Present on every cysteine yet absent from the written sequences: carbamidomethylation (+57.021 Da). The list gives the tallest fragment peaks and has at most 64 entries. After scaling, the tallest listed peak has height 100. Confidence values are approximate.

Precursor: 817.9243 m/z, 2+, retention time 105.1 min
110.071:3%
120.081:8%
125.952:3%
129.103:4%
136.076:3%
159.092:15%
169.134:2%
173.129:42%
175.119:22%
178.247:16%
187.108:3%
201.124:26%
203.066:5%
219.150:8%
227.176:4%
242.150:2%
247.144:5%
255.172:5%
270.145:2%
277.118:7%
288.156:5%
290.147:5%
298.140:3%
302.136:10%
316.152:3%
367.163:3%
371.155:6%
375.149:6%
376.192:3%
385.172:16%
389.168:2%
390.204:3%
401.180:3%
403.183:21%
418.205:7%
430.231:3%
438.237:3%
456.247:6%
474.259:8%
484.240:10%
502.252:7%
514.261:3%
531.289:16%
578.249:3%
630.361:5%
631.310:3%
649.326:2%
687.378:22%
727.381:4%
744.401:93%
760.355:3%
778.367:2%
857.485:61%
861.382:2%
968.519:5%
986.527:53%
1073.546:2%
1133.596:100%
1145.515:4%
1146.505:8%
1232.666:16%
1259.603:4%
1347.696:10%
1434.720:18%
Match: SLSDVFELGGVLQDR
Estimated confidence: almost certain, 99%
Formula: C71H115N19O25
Calculated mass: 1633.8312 Da
Intensity explained: 86%
Backbone bonds with an ion: 13 of 14
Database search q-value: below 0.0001
Peak assignments:
110.071:3% unassigned
120.081:8% immonium F
125.952:3% unassigned
129.103:4% unassigned
136.076:3% unassigned
159.092:15% unassigned
169.134:2% unassigned
173.129:42% a2
175.119:22% y1
178.247:16% unassigned
187.108:3% unassigned
201.124:26% b2
203.066:5% internal SD
219.150:8% internal VF-28
227.176:4% unassigned
242.150:2% internal LQ
247.144:5% internal VF
255.172:5% unassigned
270.145:2% b3-18
277.118:7% internal FE
288.156:5% b3
290.147:5% y2
298.140:3% internal LSD-18
302.136:10% internal SDV
316.152:3% internal LSD
367.163:3% unassigned
371.155:6% unassigned
375.149:6% unassigned
376.192:3% unassigned
385.172:16% b4-18
389.168:2% unassigned
390.204:3% internal FEL
401.180:3% y3-17
403.183:21% b4
418.205:7% y3
430.231:3% unassigned
438.237:3% unassigned
456.247:6% internal VLQD
474.259:8% a5
484.240:10% b5-18
502.252:7% b5
514.261:3% y4-17
531.289:16% y4
578.249:3% unassigned
630.361:5% y5
631.310:3% b6-18
649.326:2% b6
687.378:22% y6
727.381:4% y7-17
744.401:93% y7
760.355:3% b7-18
778.367:2% b7
857.485:61% y8
861.382:2% unassigned
968.519:5% y9-18
986.527:53% y9
1073.546:2% unassigned
1133.596:100% y10
1145.515:4% unassigned
1146.505:8% unassigned
1232.666:16% y11
1259.603:4% unassigned
1347.696:10% y12
1434.720:18% y13

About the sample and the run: The specimen is from Moorella thermoacetica ATCC 39073. Experimental condition: strain: ATCC 39073. Enzyme used for proteolysis: trypsin. Precursors were fragmented using HCD; instrument: Orbitrap Fusion Lumos.